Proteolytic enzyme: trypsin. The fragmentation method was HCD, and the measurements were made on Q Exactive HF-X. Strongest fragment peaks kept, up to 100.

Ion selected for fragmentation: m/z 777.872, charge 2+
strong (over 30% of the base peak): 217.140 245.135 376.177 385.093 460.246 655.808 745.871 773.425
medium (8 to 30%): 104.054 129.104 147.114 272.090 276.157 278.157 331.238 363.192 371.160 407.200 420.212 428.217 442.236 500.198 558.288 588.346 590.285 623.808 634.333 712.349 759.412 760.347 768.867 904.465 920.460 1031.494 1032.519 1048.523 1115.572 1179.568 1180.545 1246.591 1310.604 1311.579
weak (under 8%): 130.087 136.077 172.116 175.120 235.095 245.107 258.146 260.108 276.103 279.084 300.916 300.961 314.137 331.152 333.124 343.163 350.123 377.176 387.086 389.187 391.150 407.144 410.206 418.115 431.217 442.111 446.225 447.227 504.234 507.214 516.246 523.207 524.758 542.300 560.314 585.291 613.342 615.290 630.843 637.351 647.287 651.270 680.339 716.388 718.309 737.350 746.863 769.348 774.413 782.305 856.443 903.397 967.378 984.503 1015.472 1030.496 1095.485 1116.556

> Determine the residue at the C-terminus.
Lysine, K.

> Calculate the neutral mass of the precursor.
The calculation (m/z − 1.00728) × 2 returns 1553.729 Da.

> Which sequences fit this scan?
MLMMQM(ox)GQKPSEK
Reliability: 0.99

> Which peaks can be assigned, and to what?
104.054 is immonium M; 129.104 is y(1)-H2O; 130.087 is y(1)-NH3; 147.114 is y(1); 217.140 is a(2); 245.135 is b(2); 258.146 is y(2)-H2O; 260.108 is internal-MQ; 276.103 is internal-QM(ox); 276.157 is y(2); 314.137 is internal-PSE; 333.124 is internal-QM(ox)G; 363.192 is y(3); 376.177 is b(3); 391.150 is internal-MMQ; 407.144 is internal-MQM(ox); 442.236 is y(4)-H2O; 460.246 is y(4); 504.234 is internal-LMMQ; 507.214 is b(4); 516.246 is y(9)-NH3++; 524.758 is y(9)++; 558.288 is y(10)-CH4SO++; 588.346 is y(5); 590.285 is y(10)++; 623.808 is y(11)-CH4SO++; 647.287 is y(11)-NH3++; 655.808 is y(11)++; 712.349 is y(12)++; 745.871 is prec-CH4SO++; 768.867 is prec-H2O++; 769.348 is prec-NH3++; 773.425 is y(7); 782.305 is b(6); 903.397 is b(8)-CH4SO; 920.460 is y(8); 1031.494 is y(9)-NH3; 1048.523 is y(9); 1095.485 is b(9); 1179.568 is y(10); 1310.604 is y(11)

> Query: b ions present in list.
b2, b3, b4, b6 and b9.

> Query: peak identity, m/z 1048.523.
m/z 1048.523, ion y(9), the last 9 residues (QMGQKPSEK), charge 1+.

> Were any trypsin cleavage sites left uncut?
Zero.